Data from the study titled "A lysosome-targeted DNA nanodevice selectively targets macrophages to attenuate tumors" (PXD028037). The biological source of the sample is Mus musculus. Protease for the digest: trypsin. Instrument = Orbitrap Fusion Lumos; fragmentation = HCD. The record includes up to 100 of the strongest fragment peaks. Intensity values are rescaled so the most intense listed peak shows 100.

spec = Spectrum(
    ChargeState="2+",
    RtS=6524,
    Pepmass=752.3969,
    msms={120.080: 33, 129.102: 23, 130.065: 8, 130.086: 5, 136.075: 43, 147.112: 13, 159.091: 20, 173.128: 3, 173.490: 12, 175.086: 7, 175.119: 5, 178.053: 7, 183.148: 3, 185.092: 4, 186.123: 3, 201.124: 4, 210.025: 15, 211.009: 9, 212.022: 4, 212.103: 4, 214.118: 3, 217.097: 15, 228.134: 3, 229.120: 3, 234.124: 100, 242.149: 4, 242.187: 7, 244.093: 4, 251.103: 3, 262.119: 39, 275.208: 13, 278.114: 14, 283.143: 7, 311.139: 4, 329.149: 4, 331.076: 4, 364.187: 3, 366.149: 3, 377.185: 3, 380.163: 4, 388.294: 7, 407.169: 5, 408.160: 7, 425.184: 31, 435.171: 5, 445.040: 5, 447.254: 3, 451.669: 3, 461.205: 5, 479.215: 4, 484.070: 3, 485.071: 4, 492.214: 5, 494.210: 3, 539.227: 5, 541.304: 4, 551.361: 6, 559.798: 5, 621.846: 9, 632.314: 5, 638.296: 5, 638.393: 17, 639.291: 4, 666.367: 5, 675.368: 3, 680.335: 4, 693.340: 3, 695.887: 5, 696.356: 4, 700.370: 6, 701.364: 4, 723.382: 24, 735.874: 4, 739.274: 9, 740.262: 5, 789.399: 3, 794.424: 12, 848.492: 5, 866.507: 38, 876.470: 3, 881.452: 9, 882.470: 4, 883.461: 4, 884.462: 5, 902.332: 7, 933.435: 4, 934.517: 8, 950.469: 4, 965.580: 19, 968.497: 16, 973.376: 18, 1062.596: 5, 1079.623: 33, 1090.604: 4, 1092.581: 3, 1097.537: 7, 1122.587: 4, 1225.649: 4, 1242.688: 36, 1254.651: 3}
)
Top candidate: NFYNVDISYLKK (99%)
PTMs: none | Mass error: +1.5 ppm | Intensity explained: 60% | Observed mass: 1502.779 Da | Residues the ladder does not order: N1-F2, D6-I7
Identified fragments:
234.124: a2
136.075: imm(Y)
262.119: b2
866.507: y7
1242.688: y10
120.080: imm(F)
1079.623: y9
425.184: b3
129.102: y1-H2O
965.580: y8
638.393: y5
278.114: internal YN
147.112: y1
275.208: y2
621.846: y10++
388.294: y3
242.187: internal LK
408.160: b3-NH3
551.361: y4
539.227: b4
407.169: b3-H2O
1062.596: y9-NH3
130.086: y1-NH3
492.214: internal YNVD
848.492: y7-H2O
638.296: b5
1225.649: y10-NH3
201.124: internal IS
329.149: internal NVD
479.215: internal DISY
311.139: internal FY
214.118: internal NV
377.185: internal YNV
173.128: internal IS-CO
364.187: internal ISY
229.120: internal DI
251.103: internal SY
186.123: internal NV-CO